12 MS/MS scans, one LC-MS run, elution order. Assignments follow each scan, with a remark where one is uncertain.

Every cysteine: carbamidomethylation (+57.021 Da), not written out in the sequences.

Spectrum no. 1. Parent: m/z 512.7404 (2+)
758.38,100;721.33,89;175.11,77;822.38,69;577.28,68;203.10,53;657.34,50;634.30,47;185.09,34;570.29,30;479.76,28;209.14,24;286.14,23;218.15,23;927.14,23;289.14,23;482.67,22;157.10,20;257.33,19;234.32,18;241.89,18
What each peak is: 577.28 = y(5) | 289.14 = y(5) 2+ | 634.30 = y(6) +G | 721.33 = y(7) +S | 822.38 = y(8) +T | 203.10 = b(2) +TT | 657.34 = y(7)-CH4SO | 758.38 = y(8)-CH4SO | 185.09 = b(2)-H2O | 286.14 = b(3)-H2O | 175.11 = a(2)
Ranking:
#1 TTTSGPGTM[+15.9949]R, 90%
PTMs: oxidation on M9
Chemical formula: C39H69N13O17S

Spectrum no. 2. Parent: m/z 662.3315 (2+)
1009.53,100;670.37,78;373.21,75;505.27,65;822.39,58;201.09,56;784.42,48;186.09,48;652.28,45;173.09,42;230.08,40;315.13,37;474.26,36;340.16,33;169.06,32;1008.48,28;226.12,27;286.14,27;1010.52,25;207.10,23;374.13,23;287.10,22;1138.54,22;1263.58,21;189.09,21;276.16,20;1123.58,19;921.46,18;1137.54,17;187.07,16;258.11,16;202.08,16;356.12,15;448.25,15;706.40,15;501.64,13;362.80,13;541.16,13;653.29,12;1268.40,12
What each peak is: 276.16 = y(2) +EK | 373.21 = y(3) +P | 474.26 = y(4) +T | 670.37 = y(6) +PV | 784.42 = y(7) +N | 1009.53 = y(9) +PQ | 505.27 = y(9) 2+ | 1123.58 = y(10) +N | 201.09 = b(2) +AE | 315.13 = b(3) +N | 173.09 = a(2) | 226.12 = internal-PQ | 340.16 = internal-NPQ
Ranking:
#1 AENPQNPVTPEK, 99%
PTMs: none
Chemical formula: C56H90N16O21

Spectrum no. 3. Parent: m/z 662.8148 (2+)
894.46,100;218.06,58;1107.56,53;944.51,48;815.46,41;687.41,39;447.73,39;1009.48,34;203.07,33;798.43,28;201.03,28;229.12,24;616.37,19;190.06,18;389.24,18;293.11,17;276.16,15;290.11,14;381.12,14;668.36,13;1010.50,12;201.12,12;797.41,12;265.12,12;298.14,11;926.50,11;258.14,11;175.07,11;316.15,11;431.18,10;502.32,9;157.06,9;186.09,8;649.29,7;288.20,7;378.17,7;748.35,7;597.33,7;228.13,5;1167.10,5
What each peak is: 276.16 = y(2) +EK | 389.24 = y(3) +L | 502.32 = y(4) +L | 616.37 = y(5) +N | 687.41 = y(6) +A | 815.46 = y(7) +Q | 944.51 = y(8) +E | 1107.56 = y(9) +Y | 218.06 = b(2) +GC | 381.12 = b(3) +Y | 258.14 = y(2)-H2O | 798.43 = y(7)-NH3 | 926.50 = y(8)-H2O | 190.06 = a(2) | 186.09 = internal-AN | 228.13 = internal-NL | 265.12 = internal-YE-CO | 293.11 = internal-YE
Ranking:
#1 GCYEQANLLEK, 99%
PTMs: only the fixed ones
Chemical formula: C56H89N15O20S

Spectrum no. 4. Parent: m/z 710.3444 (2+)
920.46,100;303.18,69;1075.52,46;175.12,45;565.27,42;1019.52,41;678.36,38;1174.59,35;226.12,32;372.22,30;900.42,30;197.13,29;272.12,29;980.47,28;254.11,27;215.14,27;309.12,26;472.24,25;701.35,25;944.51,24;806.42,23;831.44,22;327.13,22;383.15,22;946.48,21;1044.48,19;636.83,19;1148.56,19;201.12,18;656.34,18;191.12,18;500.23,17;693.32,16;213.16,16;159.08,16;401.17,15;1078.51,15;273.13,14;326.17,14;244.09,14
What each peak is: 175.12 = y(1) +R | 303.18 = y(3) +GA | 565.27 = y(5) +FD | 678.36 = y(6) +L | 806.42 = y(7) +Q | 920.46 = y(8) +N | 1019.52 = y(9) +V | 1148.56 = y(10) +E | 272.12 = b(2) +[+27.9949]-KD | 401.17 = b(3) +E | 500.23 = b(4) +V | 254.11 = b(2)-H2O | 383.15 = b(3)-H2O | 472.24 = a(4) | 701.35 = p-H2O 2+ | 244.09 = internal-DGA
Ranking:
#1 [+27.9949]-KDEVNQLFDGAR, 90%
PTMs: formylation on the N-terminus
Chemical formula: C60H94N18O22

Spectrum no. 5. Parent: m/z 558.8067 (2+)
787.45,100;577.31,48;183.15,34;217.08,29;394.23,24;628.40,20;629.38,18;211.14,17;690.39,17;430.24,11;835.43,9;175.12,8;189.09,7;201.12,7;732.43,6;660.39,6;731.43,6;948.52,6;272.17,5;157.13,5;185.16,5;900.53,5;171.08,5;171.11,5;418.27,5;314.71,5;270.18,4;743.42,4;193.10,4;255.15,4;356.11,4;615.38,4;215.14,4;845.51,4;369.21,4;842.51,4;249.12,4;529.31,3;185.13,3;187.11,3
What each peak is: 175.12 = y(1) +R | 272.17 = y(2) +P | 430.24 = y(4) +GT | 577.31 = y(5) +F | 690.39 = y(6) +I | 787.45 = y(7) +P | 394.23 = y(7) 2+ | 900.53 = y(8) +I | 217.08 = b(2) +TD | 255.15 = y(2)-NH3 | 189.09 = a(2) | 183.15 = internal-IP-CO | 211.14 = internal-IP
Ranking:
#1 TDIPIFGTPR, 99%
PTMs: none
Chemical formula: C51H81N13O15

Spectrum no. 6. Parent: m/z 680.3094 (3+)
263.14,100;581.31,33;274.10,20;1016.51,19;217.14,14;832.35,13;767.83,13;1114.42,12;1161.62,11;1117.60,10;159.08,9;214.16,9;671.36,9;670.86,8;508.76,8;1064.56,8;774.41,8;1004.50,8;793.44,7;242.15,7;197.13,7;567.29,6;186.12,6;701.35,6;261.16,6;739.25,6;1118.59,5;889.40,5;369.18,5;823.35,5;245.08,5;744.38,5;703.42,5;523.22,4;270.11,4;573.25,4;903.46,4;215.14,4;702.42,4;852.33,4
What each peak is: 263.14 = y(2) +PF | 186.12 = b(2) +GK | 573.25 = b(5) +EEE | 701.35 = b(6) +K | 767.83 = b(13) 2+ | 832.35 = b(14) 2+ +E | 823.35 = b(14)-H2O 2+
Ranking:
#1 GKEEEKPFTDEEDEIPF, 90%
PTMs: none
Chemical formula: C90H131N19O35

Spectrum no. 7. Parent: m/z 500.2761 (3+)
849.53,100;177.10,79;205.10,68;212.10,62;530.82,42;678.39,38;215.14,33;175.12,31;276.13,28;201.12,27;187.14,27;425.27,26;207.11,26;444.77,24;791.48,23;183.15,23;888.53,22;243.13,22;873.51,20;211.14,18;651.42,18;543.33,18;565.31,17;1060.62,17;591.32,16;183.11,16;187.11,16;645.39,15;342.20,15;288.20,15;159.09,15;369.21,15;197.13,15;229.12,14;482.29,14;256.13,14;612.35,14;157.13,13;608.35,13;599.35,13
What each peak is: 175.12 = y(1) +R | 288.20 = y(2) +I | 651.42 = y(5) +HLI | 849.53 = y(7) +PT | 425.27 = y(7) 2+ | 482.29 = y(8) 2+ +N | 1060.62 = y(9) +P | 530.82 = y(9) 2+ | 612.35 = y(10) 2+ +Y | 205.10 = b(2) +GF | 276.13 = b(3) +A | 177.10 = a(2) | 212.10 = internal-PN
Ranking:
#1 GFAYPNPTHLIIR, 99%
PTMs: none
Chemical formula: C71H107N19O17

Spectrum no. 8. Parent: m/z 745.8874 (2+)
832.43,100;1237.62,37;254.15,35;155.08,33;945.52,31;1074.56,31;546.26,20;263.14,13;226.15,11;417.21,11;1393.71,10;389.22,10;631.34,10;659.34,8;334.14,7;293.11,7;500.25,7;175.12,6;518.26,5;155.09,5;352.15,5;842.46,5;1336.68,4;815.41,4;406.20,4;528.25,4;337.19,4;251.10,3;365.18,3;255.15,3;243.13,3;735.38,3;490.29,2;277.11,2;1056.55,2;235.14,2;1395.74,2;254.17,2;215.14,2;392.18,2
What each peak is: 490.29 = y(4) | 735.38 = y(6) +MN | 832.43 = y(7) +P | 945.52 = y(8) +L | 1074.56 = y(9) +E | 1237.62 = y(10) +Y | 1336.68 = y(11) +V | 1393.71 = y(12) +G | 254.15 = b(3) +PGV | 417.21 = b(4) +Y | 546.26 = b(5) +E | 659.34 = b(6) +L | 815.41 = y(7)-NH3 | 1056.55 = y(9)-H2O | 528.25 = b(5)-H2O | 226.15 = a(3) | 389.22 = a(4) | 518.26 = a(5) | 631.34 = a(6) | 263.14 = internal-VY | 293.11 = internal-YE | 392.18 = internal-VYE | 406.20 = internal-YEL
Ranking:
#1 PGVYELPMNTTLR, 99%
PTMs: none
Chemical formula: C66H107N17O20S

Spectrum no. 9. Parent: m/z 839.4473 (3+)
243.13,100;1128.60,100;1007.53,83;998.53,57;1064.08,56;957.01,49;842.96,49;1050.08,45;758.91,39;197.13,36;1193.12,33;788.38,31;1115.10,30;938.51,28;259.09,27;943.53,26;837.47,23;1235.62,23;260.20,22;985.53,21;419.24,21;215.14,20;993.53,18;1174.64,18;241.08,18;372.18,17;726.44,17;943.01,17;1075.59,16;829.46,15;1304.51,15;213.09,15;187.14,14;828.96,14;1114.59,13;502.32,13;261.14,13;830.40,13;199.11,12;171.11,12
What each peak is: 261.14 = y(2) +EI | 419.24 = b(3) +VYR | 758.91 = b(13) 2+ | 842.96 = b(15) 2+ +PA | 957.01 = b(17) 2+ +PM | 1007.53 = b(18) 2+ +T | 1064.08 = b(19) 2+ +L | 1128.60 = b(20) 2+ +E | 1193.12 = b(21) 2+ +E | 243.13 = y(2)-H2O | 372.18 = y(3)-H2O | 998.53 = b(18)-H2O 2+ | 187.14 = internal-TL-CO | 197.13 = internal-TL-H2O | 215.14 = internal-TL | 241.08 = internal-EE-H2O | 259.09 = internal-EE
Ranking:
#1 VYRPPIIYGDVSRPAPMTLEEI, 90%
PTMs: none
Chemical formula: C115H182N28O33S

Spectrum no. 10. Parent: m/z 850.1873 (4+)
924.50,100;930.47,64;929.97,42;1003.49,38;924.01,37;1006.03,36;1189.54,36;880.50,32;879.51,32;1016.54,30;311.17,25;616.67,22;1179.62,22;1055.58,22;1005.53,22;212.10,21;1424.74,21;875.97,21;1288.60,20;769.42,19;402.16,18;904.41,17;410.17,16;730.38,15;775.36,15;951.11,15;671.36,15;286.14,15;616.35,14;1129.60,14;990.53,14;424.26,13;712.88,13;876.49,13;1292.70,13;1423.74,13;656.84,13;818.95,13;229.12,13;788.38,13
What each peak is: 880.50 = y(8) | 1424.74 = y(12) | 712.88 = y(12) 2+ | 769.42 = y(13) 2+ +I | 818.95 = y(14) 2+ +V | 875.97 = y(15) 2+ +N | 924.50 = y(16) 2+ +P | 616.67 = y(16) 3+ | 1006.03 = y(17) 2+ +Y | 1055.58 = y(18) 2+ +V | 402.16 = b(4) | 775.36 = b(7) +PIY | 904.41 = b(8) +E | 1003.49 = b(9) +V | 1189.54 = b(11) +GE | 1288.60 = b(12) +V | 212.10 = internal-PN | 229.12 = internal-EV | 286.14 = internal-EVG | 311.17 = internal-PNV | 424.26 = internal-PNVI
Ranking:
#1 ASDQPIYEVGEVVYPNVIMIYHPQ[+0.9840]VITHGK, 35%
#2 ASDQPIYEVGEVVYPN[+0.9840]VIMIYHPQVITHGK, 5%

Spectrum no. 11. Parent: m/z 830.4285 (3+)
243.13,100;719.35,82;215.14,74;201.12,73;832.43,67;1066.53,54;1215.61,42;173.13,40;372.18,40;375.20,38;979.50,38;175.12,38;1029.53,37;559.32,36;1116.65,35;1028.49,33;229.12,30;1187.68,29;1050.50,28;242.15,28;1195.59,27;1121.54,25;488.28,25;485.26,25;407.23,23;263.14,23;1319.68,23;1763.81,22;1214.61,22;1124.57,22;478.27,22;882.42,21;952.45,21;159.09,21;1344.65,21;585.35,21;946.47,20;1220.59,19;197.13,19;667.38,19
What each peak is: 175.12 = y(1) +R | 375.20 = y(3) +AE | 488.28 = y(4) +I | 559.32 = y(5) +A | 719.35 = y(6) +C | 832.43 = y(7) +L | 979.50 = y(8) +F | 1066.53 = y(9) +S | 1195.59 = y(10) +E | 1763.81 = y(15) | 882.42 = y(15) 2+ | 946.47 = y(16) 2+ +K | 243.13 = b(2) +IE | 372.18 = b(3) +E | 485.26 = b(4) +L | 215.14 = a(2)
Ranking:
#1 IEELIKPLNN[+0.9840]EESFLCAIAER, 45%
#2 IEELIKPLN[+0.9840]NEESFLCAIAER, 45%

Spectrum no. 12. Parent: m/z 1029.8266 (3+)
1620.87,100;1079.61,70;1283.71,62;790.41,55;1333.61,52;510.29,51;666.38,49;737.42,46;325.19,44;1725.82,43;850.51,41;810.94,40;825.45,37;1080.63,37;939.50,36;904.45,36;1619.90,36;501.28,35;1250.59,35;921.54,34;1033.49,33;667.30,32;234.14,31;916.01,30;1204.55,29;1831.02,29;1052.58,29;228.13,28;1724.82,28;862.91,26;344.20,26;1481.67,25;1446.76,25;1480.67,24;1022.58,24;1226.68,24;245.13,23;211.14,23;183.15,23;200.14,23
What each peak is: 234.14 = y(2) +SK | 510.29 = y(4) +YL | 666.38 = y(6) +GV | 737.42 = y(7) +A | 850.51 = y(8) +L | 921.54 = y(9) +A | 1022.58 = y(10) +T | 1079.61 = y(11) +G | 1226.68 = y(12) +F | 1283.71 = y(13) +G | 1446.76 = y(14) +Y | 790.41 = b(6) | 904.45 = b(7) +N | 1033.49 = b(8) +E | 1204.55 = b(10) +GN | 1333.61 = b(11) +E | 667.30 = b(11) 2+ | 1480.67 = b(12) +F | 325.19 = y(6)-NH3 2+ | 200.14 = internal-IN-CO | 228.13 = internal-IN | 1481.67 = b(12) isotope
Ranking:
#1 RLDEYINEGNEFCYGFGTALAGVYLSK with an M+1 precursor, 99%
PTMs: only the fixed ones
Chemical formula: C139H204N34O44S

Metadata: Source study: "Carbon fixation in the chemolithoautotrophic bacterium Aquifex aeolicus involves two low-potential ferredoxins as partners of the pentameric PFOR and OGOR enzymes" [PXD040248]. The analysed material came from Aquifex aeolicus. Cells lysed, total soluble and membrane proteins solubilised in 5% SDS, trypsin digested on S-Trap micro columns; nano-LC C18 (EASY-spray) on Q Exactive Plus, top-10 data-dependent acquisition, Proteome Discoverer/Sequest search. Sample details: strain: VF5; material: cells; medium: SME mineral medium with thiosulfate under H2/CO2; time: late exponential phase; extract: total protein extract (5% SDS), S-Trap digestion. The protein sample was treated with trypsin for digestion. Fragmentation = HCD.